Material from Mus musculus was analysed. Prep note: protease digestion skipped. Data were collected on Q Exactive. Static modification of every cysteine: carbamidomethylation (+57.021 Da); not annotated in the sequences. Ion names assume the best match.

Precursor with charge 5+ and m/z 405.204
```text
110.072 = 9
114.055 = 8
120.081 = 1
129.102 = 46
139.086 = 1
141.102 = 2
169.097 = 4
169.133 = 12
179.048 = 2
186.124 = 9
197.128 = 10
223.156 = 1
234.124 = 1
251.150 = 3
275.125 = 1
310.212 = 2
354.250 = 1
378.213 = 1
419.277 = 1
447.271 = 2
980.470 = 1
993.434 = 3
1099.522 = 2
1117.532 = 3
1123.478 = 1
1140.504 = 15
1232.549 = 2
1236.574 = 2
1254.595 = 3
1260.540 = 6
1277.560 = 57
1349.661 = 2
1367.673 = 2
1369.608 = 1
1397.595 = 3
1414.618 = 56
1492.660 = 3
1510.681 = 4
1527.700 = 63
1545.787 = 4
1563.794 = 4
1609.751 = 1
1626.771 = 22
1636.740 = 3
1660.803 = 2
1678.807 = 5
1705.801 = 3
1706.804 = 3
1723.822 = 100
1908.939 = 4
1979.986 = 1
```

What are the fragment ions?
y1 +C (179.05) | y8 (993.43) | y9 +F (1140.50) | y10 +H (1277.56) | y11 +H (1414.62) | y12 +L (1527.70) | y13 +V (1626.77) | y14 +P (1723.82) | y16 +GK (1908.94) | b1 +(ac)-A (114.06) | y9-NH3 (1123.48) | y10-NH3 (1260.54) | y11-NH3 (1397.60) | y12-NH3 (1510.68) | y13-NH3 (1609.75) | y14-H2O (1705.80) | y14-NH3 (1706.80) | b4-H2O (378.21) | PV-CO internal (169.13) | GK internal (186.12) | PV internal (197.13) | LH-CO internal (223.16) | LH internal (251.15) | HH internal (275.13) | PVL internal (310.21) | PVLH internal (447.27) | imm. H (110.07) | imm. F (120.08)

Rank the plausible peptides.
(ac)-AGKPVLHHFNARGRMEC
How sure: firm, 99%

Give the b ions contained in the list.
b1.

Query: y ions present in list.
y1, y8, y9, y10, y11, y12, y13, y14 and y16.